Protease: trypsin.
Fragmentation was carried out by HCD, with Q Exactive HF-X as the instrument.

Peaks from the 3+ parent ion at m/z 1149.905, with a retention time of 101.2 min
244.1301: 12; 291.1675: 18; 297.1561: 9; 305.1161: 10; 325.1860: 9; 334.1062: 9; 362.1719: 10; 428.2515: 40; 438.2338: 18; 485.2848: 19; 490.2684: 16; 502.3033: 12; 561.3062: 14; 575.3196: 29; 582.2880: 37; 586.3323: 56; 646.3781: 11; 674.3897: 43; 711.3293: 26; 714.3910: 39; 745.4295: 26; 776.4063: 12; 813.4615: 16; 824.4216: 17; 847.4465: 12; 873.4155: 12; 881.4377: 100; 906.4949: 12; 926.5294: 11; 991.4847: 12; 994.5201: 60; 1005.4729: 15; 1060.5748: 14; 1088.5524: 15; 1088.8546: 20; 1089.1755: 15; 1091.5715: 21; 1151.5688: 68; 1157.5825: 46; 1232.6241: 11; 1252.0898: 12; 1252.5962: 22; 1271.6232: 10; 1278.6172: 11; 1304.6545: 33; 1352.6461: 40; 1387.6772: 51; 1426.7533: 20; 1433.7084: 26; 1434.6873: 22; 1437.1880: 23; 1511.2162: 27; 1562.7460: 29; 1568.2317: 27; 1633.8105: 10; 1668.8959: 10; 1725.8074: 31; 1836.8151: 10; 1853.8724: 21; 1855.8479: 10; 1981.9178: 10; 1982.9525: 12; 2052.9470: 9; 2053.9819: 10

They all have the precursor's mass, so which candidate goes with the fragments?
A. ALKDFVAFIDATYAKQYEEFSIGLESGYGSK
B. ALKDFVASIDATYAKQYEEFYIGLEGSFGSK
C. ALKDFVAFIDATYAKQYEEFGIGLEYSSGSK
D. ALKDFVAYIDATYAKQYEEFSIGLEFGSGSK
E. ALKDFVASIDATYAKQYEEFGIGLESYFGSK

The answer is B.

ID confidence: 0.99
Identified fragments:
| m/z | ion |
|---|---|
| 244.13 | int(KD) |
| 291.17 | y3 |
| 362.17 | int(DFV) |
| 428.25 | b4 |
| 438.23 | y4 |
| 490.27 | int(KDFV) |
| 575.32 | b5 |
| 582.29 | y6 |
| 674.39 | b6 |
| 711.33 | y7 |
| 745.43 | b7 |
| 824.42 | y8 |
| 881.44 | y9 |
| 991.48 | y17^2 |
| 994.52 | y10 |
| 1060.57 | b10 |
| 1157.58 | y11 |
| 1252.09 | y22^2 |
| 1252.60 | y22^2 iso1 |
| 1304.65 | y12 |
| 1387.68 | y25^2 |
| 1433.71 | y13 |
| 1437.19 | y26^2 |
| 1562.75 | y14 |
| 1568.23 | y28^2 |
| 1725.81 | y15 |
| 1836.82 | y16-NH3 |
| 1853.87 | y16 |